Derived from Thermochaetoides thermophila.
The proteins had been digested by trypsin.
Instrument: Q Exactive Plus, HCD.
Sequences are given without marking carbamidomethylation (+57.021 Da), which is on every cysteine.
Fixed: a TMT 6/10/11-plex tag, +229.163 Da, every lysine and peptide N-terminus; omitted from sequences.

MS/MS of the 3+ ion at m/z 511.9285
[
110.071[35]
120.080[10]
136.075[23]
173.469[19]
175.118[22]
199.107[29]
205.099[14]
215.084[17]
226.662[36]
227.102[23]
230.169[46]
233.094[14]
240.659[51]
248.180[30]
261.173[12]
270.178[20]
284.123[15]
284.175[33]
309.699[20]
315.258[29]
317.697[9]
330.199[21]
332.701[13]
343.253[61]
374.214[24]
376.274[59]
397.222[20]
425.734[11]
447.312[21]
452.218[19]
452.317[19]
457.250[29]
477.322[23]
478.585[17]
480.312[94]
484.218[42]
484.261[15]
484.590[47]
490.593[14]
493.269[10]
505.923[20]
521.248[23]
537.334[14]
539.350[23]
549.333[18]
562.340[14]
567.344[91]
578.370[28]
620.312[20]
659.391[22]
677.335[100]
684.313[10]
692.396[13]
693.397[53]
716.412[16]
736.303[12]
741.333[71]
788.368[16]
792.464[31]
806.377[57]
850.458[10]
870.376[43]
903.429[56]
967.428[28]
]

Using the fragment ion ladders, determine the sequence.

The precursor ion at m/z 511.9285 carries charge 3+, so its neutral mass is 1532.764 Da.

In the y series, reading runs from the C-terminus and begins at water plus a proton (19.018):
y1 175.118: +156.100 = R
y3 374.214: +199.096 = a gap consistent with A + Q
y4 521.248: +147.034 = M(+15.99)
y5 684.313: +163.065 = Y
y6 741.333: +57.020 = G
y7 870.376: +129.043 = E
y8 967.428: +97.052 = P
Last y ion to whole peptide (MH+): 566.34 = an unresolved gap

Here is the b series, read from the N-terminus and starting from a proton (1.007):
b1 343.253: +342.246 = L/I with the terminal +229.16
b2 480.312: +137.059 = H
b3 567.344: +87.032 = S
b(n) 850.458: +283.114 = a gap consistent with P + W

Sequence with mass gaps: LHSPEGYM[Oxidation]{199.096}R. Read L as L or I.

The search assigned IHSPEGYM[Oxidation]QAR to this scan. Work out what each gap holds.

199.096 Da is QA, whose residues add up to 199.096.
The whole peptide comes to 1532.761 Da, against 1532.764 measured.

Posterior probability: 0.99
Labelled peaks: y1 175.12 | y3 374.21 | y4 521.25 | y5 684.31 | y6 741.33 | y7 870.38 | y8 967.43 | y8++ 484.22 | b1 343.25 | b2 480.31 | b2++ 240.66 | b3 567.34 | b3++ 284.18 | b4++ 332.70 | b5++ 397.22 | b6 850.46 | b6++ 425.73 | y4-CH4SO 457.25 | y5-CH4SO 620.31 | y6-CH4SO 677.34 | y7-CH4SO 806.38 | y8-CH4SO 903.43 | y8-CH4SO++ 452.22 | b3-H2O 549.33 | a1 315.26 | a2 452.32 | a3 539.35 | parent-CH4SO+++ 490.59 | parent-H2O+++ 505.92 | int PE-CO 199.11 | int PE 227.10 | int PEG 284.12 | immonium H 110.07 | immonium Y 136.08 | cleaved tag 230.17